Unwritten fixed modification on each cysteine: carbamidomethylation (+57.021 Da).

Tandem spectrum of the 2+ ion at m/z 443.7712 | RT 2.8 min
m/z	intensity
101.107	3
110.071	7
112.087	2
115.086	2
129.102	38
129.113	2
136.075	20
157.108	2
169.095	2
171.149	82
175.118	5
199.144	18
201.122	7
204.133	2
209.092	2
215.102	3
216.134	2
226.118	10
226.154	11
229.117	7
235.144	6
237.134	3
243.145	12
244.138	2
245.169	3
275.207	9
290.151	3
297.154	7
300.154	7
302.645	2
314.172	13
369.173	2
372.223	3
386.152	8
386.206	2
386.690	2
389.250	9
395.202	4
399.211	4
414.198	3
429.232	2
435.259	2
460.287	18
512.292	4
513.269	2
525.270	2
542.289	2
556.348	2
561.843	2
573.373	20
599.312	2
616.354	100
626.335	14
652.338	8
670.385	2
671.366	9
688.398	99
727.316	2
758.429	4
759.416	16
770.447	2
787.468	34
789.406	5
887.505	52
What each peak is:
- immonium K, 101.107
- y1-H2O, 129.102
- a2, 171.149
- b2, 199.144
- internal DL-CO, 201.122
- internal VD, 215.102
- internal DL, 229.117
- internal NK, 243.145
- y2, 275.207
- internal DLA, 300.154
- b3, 314.172
- y3-NH3, 372.223
- y3, 389.250
- internal DLAN, 414.198
- p-NH3^2, 435.259
- y4, 460.287
- y5-NH3, 556.348
- y5, 573.373
- y6-H2O, 670.385
- y6-NH3, 671.366
- y6, 688.398
- y7, 787.468
Leading candidate: VVDLANKK [0.99]
Modifications: none
Elemental formula: C39H71N11O12
Calculated monoisotopic mass: 885.5284 Da
Neutral mass: 885.528 Da

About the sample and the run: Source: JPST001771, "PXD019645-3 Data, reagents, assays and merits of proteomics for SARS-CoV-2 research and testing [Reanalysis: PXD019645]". The sample: material: cells. The sample was digested using trypsin. Acquisition instrument: Orbitrap Fusion Lumos.